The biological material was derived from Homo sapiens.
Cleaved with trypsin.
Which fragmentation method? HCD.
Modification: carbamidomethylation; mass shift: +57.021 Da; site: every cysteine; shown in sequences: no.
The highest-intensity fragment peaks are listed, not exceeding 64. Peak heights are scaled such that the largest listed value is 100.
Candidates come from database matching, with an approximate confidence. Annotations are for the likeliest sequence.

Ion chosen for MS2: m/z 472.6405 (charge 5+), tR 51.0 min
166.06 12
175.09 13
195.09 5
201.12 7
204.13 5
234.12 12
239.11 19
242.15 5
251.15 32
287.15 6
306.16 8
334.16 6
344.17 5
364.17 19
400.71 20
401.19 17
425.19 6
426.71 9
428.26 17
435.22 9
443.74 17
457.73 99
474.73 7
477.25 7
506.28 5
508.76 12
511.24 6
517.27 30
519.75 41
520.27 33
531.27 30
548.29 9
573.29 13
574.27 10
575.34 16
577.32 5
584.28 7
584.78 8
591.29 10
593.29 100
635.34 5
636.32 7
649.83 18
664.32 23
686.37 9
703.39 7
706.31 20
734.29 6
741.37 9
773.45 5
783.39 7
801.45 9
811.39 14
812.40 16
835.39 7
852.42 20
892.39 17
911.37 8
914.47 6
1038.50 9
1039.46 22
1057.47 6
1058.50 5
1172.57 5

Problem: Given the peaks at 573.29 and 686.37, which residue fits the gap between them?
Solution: For a gap of 113.08, the match is leucine or isoleucine (L/I), with residue mass 113.08.

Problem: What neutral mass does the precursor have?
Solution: 2358.166 Da, the result of (m/z minus 1.00728) times 5.

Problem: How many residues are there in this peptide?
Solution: Number of residues: 19.

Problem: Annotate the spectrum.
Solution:
- y6, 852.42
- y6^2, 426.71
- y7 +W, 1038.50
- y7^2, 519.75
- y8^2 +F, 593.29
- y9^2 +L, 649.83
- b2 +IH, 251.15
- b6, 573.29
- b6^2, 287.15
- b7 +L, 686.37
- b8^2 +N, 400.71
- b9 +N, 914.47
- b9^2, 457.73
- b10^2 +F, 531.27
- y6-NH3, 835.39
- y7-NH3^2, 511.24
- y8-H2O^2, 584.28
- b8-NH3, 783.39
- internal HG, 195.09
- internal FW-CO, 306.16
- internal FW, 334.16
- y8-H2O^2 M+1, 584.78

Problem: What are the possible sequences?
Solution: IHGGAHLNNFLFWCRTCKK, probability 0.99

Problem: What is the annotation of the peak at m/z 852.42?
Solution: mz=852.42; ion=y6; description=the last 6 residues (CRTCKK), charge 1+

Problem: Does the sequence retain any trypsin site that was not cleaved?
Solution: 2; cleavage was missed after R15 and K18.